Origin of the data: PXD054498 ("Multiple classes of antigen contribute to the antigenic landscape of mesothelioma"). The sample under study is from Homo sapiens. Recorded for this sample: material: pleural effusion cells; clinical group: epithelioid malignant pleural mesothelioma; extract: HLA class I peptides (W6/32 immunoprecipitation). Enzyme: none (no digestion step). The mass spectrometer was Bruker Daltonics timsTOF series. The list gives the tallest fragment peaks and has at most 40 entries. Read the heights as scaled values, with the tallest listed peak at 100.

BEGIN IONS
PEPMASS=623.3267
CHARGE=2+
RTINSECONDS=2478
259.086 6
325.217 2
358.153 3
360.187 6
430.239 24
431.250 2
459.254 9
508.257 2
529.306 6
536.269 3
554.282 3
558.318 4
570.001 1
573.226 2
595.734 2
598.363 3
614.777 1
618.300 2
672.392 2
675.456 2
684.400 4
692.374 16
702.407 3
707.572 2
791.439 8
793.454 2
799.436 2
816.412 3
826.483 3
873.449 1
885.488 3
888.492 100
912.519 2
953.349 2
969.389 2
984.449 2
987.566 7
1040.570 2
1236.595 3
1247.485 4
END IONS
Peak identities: y(7) 888.492 | y(3) 430.239 | y(5) 692.374 | internal VPVY 459.254 | y(6) 791.439 | y(8) 987.566 | internal PVY 360.187 | b(2) 259.086 | y(4) 529.306 | internal PVYVPK 684.400 | b(3) 358.153 | b(5)-H2O 536.269 | b(7) 816.412 | b(5) 554.282 | y(3) isotope 431.250 | internal VPK 325.217
Shortlist:
1. EEVPVYVPKW [99%]
PTMs: none | Formula: C61H88N12O16 | Theoretical neutral mass: 1244.6441 Da | Precursor mass error: -4.2 ppm | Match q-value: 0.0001 | Taxon: Homo sapiens